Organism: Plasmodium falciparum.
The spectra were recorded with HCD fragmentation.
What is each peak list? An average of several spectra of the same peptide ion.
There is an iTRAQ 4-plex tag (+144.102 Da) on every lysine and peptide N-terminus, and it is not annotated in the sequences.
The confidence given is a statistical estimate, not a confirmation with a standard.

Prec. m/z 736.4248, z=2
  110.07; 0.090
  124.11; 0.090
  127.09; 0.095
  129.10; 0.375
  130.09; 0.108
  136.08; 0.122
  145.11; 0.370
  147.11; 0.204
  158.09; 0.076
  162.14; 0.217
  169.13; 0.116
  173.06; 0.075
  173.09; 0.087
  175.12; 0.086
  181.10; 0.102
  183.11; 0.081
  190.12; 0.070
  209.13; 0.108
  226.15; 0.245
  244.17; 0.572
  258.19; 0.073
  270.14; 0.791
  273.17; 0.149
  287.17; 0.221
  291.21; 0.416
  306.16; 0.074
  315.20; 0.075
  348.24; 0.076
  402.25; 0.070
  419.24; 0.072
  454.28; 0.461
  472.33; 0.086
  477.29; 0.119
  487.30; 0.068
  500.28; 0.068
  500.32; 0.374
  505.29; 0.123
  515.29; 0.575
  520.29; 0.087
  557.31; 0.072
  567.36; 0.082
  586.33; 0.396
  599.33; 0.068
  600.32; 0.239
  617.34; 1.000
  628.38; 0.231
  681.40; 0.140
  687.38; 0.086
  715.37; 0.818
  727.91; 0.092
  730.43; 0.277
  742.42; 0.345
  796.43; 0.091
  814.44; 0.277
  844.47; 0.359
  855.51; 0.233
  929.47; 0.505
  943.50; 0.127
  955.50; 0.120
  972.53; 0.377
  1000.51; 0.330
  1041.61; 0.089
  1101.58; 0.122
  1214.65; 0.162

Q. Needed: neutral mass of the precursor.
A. By the relation M = (m/z − 1.00728) × 2, M is 1470.835 Da.

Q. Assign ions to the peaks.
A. whole tag 145.11 | y1-NH3+ 158.09 | y1+ 175.12 | b1+ 258.19 | y2+ 306.16 | y3+ 419.24 | a3+ 472.33 | b3+ 500.32 | y4+ 520.29 | y5-H2O+ 599.33 | y5-NH3+ 600.32 | y5+ 617.34 | b4+ 628.38 | prec-NH3++ 727.91 | y6+ 730.43 | b5+ 742.42 | y7+ 844.47 | b6+ 855.51 | y8-NH3+ 955.50 | y8+ 972.53 | y9+ 1101.58 | y10+ 1214.65

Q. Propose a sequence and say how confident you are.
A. ILEQNLPTLMR, probability 99%

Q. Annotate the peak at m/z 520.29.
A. m/z 520.29 is identified as y4+, representing the last 4 residues (TLMR), charge 1+.